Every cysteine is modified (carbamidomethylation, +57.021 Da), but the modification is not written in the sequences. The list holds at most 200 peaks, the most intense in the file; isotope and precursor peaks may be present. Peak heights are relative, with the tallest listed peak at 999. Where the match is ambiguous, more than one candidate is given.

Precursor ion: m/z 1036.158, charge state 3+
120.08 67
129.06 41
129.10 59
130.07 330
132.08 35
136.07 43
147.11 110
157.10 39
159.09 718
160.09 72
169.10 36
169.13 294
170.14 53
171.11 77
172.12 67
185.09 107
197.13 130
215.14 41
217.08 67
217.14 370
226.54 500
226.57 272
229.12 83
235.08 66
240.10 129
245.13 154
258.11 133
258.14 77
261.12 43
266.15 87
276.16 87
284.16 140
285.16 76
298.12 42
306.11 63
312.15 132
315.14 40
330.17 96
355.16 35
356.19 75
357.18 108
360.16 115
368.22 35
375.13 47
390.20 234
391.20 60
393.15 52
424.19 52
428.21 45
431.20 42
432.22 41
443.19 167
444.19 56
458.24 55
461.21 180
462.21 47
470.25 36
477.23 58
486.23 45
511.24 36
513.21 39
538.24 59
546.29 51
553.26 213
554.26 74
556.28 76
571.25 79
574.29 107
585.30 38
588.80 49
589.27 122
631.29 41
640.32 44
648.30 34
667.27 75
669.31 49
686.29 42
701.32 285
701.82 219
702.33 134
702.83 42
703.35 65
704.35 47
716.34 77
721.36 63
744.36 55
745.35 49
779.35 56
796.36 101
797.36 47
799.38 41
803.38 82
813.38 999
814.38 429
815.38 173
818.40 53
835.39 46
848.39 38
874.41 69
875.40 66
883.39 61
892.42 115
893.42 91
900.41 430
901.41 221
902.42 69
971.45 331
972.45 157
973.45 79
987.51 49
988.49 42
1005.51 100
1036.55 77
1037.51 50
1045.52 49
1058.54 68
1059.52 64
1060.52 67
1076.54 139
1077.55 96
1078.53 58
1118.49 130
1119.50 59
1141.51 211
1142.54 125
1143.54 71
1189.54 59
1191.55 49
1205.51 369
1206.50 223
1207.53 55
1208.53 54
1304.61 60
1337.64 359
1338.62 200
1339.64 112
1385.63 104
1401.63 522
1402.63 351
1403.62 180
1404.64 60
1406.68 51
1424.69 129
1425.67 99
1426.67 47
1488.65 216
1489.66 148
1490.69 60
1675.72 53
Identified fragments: 120.08 [immonium F], 129.10 [y1-H2O], 136.07 [immonium Y], 147.11 [y1], 157.10 [internal-SP-CO], 159.09 [immonium W], 160.09 [immonium W isotope], 169.13 [internal-PV-CO], 170.14 [internal-PV-CO isotope], 171.11 [internal-GL], 185.09 [internal-SP], 197.13 [internal-PV], 215.14 [internal-TL], 217.08 [internal-DT], 217.14 [a2], 229.12 [internal-ID], 235.08 [internal-SM(ox)], 240.10 [internal-EQ-H2O], 245.13 [b2], 258.11 [internal-EQ], 258.14 [y2-H2O], 261.12 [internal-PY], 266.15 [internal-SPV-H2O], 276.16 [y2], 284.16 [internal-SPV], 306.11 [internal-SM(ox)A], 312.15 [internal-IDT-H2O], 315.14 [internal-QW], 330.17 [internal-IDT], 356.19 [internal-NGLA], 357.18 [internal-VEQ], 360.16 [b3], 390.20 [y3], 391.20 [y3 isotope], 393.15 [internal-SM(ox)AS], 424.19 [internal-PYY], 431.20 [internal-PVSM(ox)], 443.19 [b4-H2O], 444.19 [internal-EQW], 461.21 [b4], 477.23 [internal-DTLF], 486.23 [y8^2], 546.29 [a5], 553.26 [y4], 554.26 [y4 isotope], 556.28 [b5-H2O], 574.29 [b5], 589.27 [internal-PVSM(ox)AS], 667.27 [internal-PYYNE], 701.32 [y12^2], 701.82 [y12^2 isotope], 702.33 [y12^2 2nd isotope], 702.83 [y12^2 3rd isotope], 703.35 [b6-H2O], 704.35 [b6-H2O isotope], 721.36 [b6], 796.36 [y6-NH3], 797.36 [y6-NH3 isotope], 813.38 [y6], 814.38 [y6 isotope], 815.38 [y6 2nd isotope], 874.41 [b8-H2O], 875.40 [b8-NH3], 883.39 [y7-NH3], 892.42 [b8], 893.42 [b8 isotope], 900.41 [y7], 901.41 [y7 isotope], 902.42 [y7 2nd isotope], 971.45 [y8], 972.45 [y8 isotope], 973.45 [y8 2nd isotope], 988.49 [b9-NH3], 1005.51 [b9], 1058.54 [b10-H2O], 1059.52 [b10-NH3], 1060.52 [b10-NH3 isotope], 1076.54 [b10], 1077.55 [b10 isotope], 1118.49 [y9], 1119.50 [y9 isotope], 1141.51 [y10-CH4SO], 1205.51 [y10], 1337.64 [y12-CH4SO], 1401.63 [y12], 1402.63 [y12 isotope], 1403.62 [y12 2nd isotope], 1488.65 [y13], 1489.66 [y13 isotope]
Match: MIDTLFNGLAVEQWSPVSM(ox)ASPYYNEK - high
PTMs: oxidation on M19
Theoretical neutral mass: 3105.4464 Da
Cleavages seen: 19 of 26

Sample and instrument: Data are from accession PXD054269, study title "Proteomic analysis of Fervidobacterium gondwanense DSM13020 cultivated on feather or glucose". Species of origin: Fervidobacterium gondwanense DSM 13020. Protease: trypsin. Data were collected on Orbitrap Exploris 480.